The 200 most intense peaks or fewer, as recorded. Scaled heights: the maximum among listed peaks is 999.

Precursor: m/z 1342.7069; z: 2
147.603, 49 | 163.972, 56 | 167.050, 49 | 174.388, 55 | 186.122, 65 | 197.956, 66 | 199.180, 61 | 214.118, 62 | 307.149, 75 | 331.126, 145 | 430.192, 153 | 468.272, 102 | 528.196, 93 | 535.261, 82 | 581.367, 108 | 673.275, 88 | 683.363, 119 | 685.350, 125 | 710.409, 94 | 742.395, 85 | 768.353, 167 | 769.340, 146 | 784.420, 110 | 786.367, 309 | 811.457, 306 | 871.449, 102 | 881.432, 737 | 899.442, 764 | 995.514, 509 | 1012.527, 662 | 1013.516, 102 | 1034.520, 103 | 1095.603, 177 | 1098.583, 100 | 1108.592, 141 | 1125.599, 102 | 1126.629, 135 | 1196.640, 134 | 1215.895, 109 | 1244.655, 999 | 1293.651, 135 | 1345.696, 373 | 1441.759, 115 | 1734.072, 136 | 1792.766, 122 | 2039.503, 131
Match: SENVQDLLLLDVTPLSLGIETAGGVM
Posterior probability: 90%
Modifications: none
Precursor mass error: +0.1 ppm
Cleavages seen: 11 of 25
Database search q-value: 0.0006
Observed mass: 2683.399 Da
Termini: one end was not made by the enzyme
Order not fixed by the main ion series: S1-N3, Q5-D6, D11-V12, P14-L15, S16-E20, T21-M26
Peak annotations: 1244.655: y13 | 899.442: b8 | 881.432: b8-H2O | 1012.527: b9 | 995.514: b9-NH3 | 1345.696: y14 | 786.367: b7 | 768.353: b7-H2O | 430.192: b4 | 769.340: b7-NH3 | 331.126: b3 | 1108.592: b10-NH3 | 581.367: PLSLGI internal | 1034.520: y11 | 871.449: a8 | 1125.599: b10 | 673.275: b6 | 535.261: y6 | 186.122: NV-CO internal | 214.118: NV internal

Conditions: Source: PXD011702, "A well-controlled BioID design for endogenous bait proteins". The sample was taken from Homo sapiens. Sample details: strain: HCT116; material: cells; treatment: doxorubicin and biotin; dose: doxorubicin 1 µM; biotin 50 µM; time: 24 h; medium: McCoy's 5A with dialyzed FBS; extract: streptavidin enrichment of biotinylated proteins. Proteins were cut into peptides with trypsin. Instrument used: Q Exactive. Processing: isotope clusters collapsed and converted to charge 1; other peaks left as measured.